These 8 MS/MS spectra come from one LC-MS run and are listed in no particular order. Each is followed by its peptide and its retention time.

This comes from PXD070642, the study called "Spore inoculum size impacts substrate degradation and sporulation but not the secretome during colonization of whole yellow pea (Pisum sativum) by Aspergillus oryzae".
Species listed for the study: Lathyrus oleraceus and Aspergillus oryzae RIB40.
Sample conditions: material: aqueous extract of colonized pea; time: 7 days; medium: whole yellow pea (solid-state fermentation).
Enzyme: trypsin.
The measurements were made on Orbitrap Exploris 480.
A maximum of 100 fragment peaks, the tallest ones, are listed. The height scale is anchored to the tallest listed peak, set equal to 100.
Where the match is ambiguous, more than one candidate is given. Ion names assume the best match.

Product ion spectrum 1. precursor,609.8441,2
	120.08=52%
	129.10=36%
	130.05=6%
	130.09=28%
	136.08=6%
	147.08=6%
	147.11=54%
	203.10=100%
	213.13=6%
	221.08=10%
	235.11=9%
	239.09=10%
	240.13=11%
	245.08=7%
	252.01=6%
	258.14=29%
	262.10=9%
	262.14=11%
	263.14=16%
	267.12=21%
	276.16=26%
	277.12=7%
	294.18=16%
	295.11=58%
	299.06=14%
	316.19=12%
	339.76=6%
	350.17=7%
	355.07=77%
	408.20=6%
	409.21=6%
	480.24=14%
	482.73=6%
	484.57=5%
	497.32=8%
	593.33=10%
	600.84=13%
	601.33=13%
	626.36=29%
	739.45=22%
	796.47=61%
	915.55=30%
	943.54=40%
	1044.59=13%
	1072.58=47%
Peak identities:
* 147.11 = y1
* 276.16 = y2
* 480.24 = y4
* 593.33 = y5
* 497.32 = b4
* 626.36 = b5
* 739.45 = b6
* 796.47 = b7
* 943.54 = b8
* 1072.58 = b9
* 129.10 = y1-H2O
* 130.09 = y1-NH3
* 258.14 = y2-H2O
* 1044.59 = y9-H2O
* 600.84 = precursor-H2O²⁺
* 601.33 = precursor-NH3²⁺
* 277.12 = internal FE
* 120.08 = immonium F
Candidate: RQIVELGFEK - 99%
Retention time: 45.0 min

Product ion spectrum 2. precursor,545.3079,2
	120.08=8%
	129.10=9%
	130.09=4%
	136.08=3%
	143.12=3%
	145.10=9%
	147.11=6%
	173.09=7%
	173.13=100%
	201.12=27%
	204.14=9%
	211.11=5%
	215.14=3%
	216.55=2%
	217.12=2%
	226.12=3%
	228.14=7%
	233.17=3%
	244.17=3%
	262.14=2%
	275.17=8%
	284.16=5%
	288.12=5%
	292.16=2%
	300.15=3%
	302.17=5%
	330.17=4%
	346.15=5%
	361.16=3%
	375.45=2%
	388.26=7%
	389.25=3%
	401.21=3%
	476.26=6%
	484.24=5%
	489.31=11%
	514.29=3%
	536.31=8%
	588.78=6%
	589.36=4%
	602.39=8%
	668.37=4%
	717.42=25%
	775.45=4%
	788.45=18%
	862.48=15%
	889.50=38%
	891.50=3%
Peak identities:
* 147.11 = y1
* 204.14 = y2
* 275.17 = y3
* 388.26 = y4
* 489.31 = y5
* 602.39 = y6
* 717.42 = y7
* 788.45 = y8
* 889.50 = y9
* 201.12 = b2
* 302.17 = b3
* 129.10 = y1-H2O
* 130.09 = y1-NH3
* 284.16 = b3-H2O
* 173.13 = a2
* 536.31 = precursor-H2O²⁺
* 145.10 = internal TA-CO
* 173.09 = internal TA
* 215.14 = internal LT
* 288.12 = internal TAD
* 300.15 = internal ADL
* 330.17 = internal DLT
* 401.21 = internal LTAD
Candidate: SLTADLTLAGK - 99%
Retention time: 51.7 min

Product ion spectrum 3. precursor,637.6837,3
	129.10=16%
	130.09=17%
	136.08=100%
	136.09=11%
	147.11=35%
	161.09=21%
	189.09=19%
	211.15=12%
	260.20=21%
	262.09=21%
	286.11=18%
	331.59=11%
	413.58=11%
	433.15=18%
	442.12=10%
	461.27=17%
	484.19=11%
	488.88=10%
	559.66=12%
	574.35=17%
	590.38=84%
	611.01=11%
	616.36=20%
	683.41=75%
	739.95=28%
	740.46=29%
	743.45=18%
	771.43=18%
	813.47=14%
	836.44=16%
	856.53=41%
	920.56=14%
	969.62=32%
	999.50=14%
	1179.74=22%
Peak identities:
* 147.11 = y1
* 260.20 = y2
* 743.45 = y6
* 856.53 = y7
* 969.62 = y8
* 1179.74 = y10
* 590.38 = y10²⁺
* 683.41 = y12²⁺
* 739.95 = y13²⁺
* 813.47 = y14²⁺
* 286.11 = b3
* 433.15 = b4
* 129.10 = y1-H2O
* 130.09 = y1-NH3
* 616.36 = precursor-CH4SO³⁺
* 211.15 = internal PL
* 262.09 = internal NM(ox)
* 740.46 = y13²⁺ isotope
Candidate: GNNM(ox)IGEPLLITRPEIK - 99%
Retention time: 56.0 min

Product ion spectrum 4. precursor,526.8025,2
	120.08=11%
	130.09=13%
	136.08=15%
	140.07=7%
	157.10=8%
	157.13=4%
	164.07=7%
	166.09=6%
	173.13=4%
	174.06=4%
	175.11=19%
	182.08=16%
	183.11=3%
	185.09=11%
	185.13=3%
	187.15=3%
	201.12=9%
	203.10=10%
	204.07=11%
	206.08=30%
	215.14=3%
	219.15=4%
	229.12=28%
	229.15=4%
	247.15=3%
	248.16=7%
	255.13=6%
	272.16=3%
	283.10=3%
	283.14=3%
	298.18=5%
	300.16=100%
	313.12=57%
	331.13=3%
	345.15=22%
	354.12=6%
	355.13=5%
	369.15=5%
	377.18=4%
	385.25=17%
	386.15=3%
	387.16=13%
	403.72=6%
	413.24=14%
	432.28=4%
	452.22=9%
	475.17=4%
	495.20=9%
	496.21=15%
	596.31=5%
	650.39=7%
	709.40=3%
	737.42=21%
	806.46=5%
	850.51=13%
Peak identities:
* 248.16 = y2
* 432.28 = y4
* 650.39 = y6
* 737.42 = y7
* 850.51 = y8
* 203.10 = b2
* 130.09 = y1-NH3
* 185.09 = b2-H2O
* 298.18 = b3-H2O
* 175.11 = a2
* 120.08 = immonium F
Candidate: TTLSFAALTK - 99%
Retention time: 58.3 min

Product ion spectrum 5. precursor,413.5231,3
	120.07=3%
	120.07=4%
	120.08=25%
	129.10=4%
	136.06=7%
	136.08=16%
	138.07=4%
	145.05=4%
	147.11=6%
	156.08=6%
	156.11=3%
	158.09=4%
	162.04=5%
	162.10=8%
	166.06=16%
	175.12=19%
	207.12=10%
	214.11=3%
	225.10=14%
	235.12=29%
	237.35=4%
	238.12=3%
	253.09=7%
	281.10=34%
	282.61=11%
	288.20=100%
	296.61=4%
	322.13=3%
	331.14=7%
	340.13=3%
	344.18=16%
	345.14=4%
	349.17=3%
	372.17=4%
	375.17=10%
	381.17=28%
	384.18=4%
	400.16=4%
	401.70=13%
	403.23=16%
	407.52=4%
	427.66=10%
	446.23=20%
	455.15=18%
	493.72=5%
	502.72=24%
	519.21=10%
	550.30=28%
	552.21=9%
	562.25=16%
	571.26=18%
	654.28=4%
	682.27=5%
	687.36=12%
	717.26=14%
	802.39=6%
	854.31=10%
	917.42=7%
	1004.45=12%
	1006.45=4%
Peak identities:
* 175.12 = y1
* 288.20 = y2
* 403.23 = y3
* 550.30 = y4
* 687.36 = y5
* 344.18 = y5²⁺
* 802.39 = y6
* 401.70 = y6²⁺
* 917.42 = y7
* 1004.45 = y8
* 502.72 = y8²⁺
* 571.26 = y9²⁺
* 381.17 = y9³⁺
* 235.12 = b2
* 552.21 = b5
* 345.14 = b6²⁺
* 158.09 = y1-NH3
* 493.72 = y8-H2O²⁺
* 562.25 = y9-H2O²⁺
* 207.12 = a2
* 407.52 = precursor-H2O³⁺
* 225.10 = internal HS
* 253.09 = internal DH
* 340.13 = internal HSD
* 455.15 = internal HSDD
* 120.08 = immonium F
Candidate: PHSDDHFDLR - 99%
Retention time: 30.9 min

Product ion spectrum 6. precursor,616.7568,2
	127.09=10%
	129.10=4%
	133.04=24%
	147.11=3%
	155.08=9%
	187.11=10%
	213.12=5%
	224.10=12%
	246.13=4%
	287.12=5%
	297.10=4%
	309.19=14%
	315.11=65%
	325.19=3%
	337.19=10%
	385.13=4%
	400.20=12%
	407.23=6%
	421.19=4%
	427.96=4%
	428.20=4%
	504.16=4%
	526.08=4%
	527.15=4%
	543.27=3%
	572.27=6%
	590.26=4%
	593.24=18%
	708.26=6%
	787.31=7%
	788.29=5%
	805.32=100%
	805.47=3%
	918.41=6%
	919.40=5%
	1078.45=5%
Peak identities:
* 147.11 = y1
* 421.19 = y3
* 593.24 = y5
* 708.26 = y6
* 805.32 = y7
* 918.41 = y8
* 155.08 = b2
* 315.11 = b3
* 428.20 = b4
* 129.10 = y1-H2O
* 787.31 = y7-H2O
* 788.29 = y7-NH3
* 297.10 = b3-H2O
* 127.09 = a2
* 287.12 = a3
* 400.20 = a4
* 133.04 = immonium C(cam)
Candidate: GPC(cam)IPDGN(deam)C(cam)NK - 95%
Retention time: 25.2 min

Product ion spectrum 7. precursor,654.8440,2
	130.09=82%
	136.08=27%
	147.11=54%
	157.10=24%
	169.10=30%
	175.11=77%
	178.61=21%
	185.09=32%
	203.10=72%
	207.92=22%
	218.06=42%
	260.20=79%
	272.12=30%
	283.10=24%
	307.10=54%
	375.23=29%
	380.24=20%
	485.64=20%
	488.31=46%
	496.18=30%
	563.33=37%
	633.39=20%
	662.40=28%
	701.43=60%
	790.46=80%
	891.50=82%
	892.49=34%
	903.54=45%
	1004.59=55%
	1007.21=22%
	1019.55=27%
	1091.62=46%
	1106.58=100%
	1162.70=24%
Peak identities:
* 147.11 = y1
* 260.20 = y2
* 375.23 = y3
* 488.31 = y4
* 701.43 = y6
* 891.50 = y7
* 1019.55 = y8
* 1106.58 = y9
* 203.10 = b2
* 130.09 = y1-NH3
* 185.09 = b2-H2O
* 272.12 = b3-H2O
* 175.11 = a2
Candidate: TTSQW(kyn)NVLDLK - 90%
Retention time: 60.2 min

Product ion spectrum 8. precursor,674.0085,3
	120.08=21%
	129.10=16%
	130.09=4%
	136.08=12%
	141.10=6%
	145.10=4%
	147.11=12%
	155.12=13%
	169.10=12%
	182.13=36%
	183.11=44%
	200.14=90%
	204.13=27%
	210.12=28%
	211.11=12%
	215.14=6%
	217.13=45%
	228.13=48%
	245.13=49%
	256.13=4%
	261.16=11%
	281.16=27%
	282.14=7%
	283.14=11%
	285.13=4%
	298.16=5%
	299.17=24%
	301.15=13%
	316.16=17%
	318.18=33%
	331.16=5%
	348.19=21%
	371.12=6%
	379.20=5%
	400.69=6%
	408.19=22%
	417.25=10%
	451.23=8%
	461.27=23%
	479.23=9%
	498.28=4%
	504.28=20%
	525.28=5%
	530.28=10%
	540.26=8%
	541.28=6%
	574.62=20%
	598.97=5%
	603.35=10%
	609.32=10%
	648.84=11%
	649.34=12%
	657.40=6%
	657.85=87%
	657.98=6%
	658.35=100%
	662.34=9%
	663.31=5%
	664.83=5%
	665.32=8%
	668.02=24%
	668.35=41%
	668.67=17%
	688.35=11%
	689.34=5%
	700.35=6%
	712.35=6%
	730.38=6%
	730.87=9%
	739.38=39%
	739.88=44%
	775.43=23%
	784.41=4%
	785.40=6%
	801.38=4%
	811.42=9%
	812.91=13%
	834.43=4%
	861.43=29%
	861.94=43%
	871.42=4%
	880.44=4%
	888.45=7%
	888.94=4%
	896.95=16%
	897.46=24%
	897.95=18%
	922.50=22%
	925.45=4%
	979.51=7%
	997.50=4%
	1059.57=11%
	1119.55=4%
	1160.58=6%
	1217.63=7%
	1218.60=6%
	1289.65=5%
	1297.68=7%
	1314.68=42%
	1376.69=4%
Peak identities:
* 147.11 = y1
* 204.13 = y2
* 318.18 = y3
* 417.25 = y4
* 504.28 = y5
* 603.35 = y6
* 775.43 = y8
* 922.50 = y9
* 1059.57 = y10
* 530.28 = y10²⁺
* 1217.63 = y12
* 609.32 = y12²⁺
* 1314.68 = y13
* 657.85 = y13²⁺
* 739.38 = y14²⁺
* 812.91 = y15²⁺
* 861.43 = y16²⁺
* 574.62 = y16³⁺
* 896.95 = y17²⁺
* 228.13 = b2
* 299.17 = b3
* 129.10 = y1-H2O
* 130.09 = y1-NH3
* 301.15 = y3-NH3
* 648.84 = y13-H2O²⁺
* 649.34 = y13-NH3²⁺
* 730.87 = y14-NH3²⁺
* 210.12 = b2-H2O
* 211.11 = b2-NH3
* 281.16 = b3-H2O
* 282.14 = b3-NH3
* 379.20 = b4-NH3
* 525.28 = b5-H2O
* 688.35 = b6-H2O
* 785.40 = b7-H2O
* 664.83 = b12-H2O²⁺
* 665.32 = b12-NH3²⁺
* 700.35 = b13-H2O²⁺
* 200.14 = a2
* 668.02 = precursor-H2O³⁺
* 668.35 = precursor-NH3³⁺
* 141.10 = internal AP-CO
* 169.10 = internal AP
* 217.13 = internal PF-CO
* 245.13 = internal PF
* 256.13 = internal PGT
* 285.13 = internal HF
* 316.16 = internal APF
* 408.19 = internal PFY
* 479.23 = internal APFY
* 540.26 = internal PGTHF
* 663.31 = internal PFYPGT
* 120.08 = immonium F
* 136.08 = immonium Y
* 658.35 = y13²⁺ isotope
* 739.88 = y14²⁺ isotope
* 861.94 = y16²⁺ isotope
* 897.46 = y17²⁺ isotope
Candidate: QVAPFYPGTHFTAVSVNGK - 90%
Retention time: 59.7 min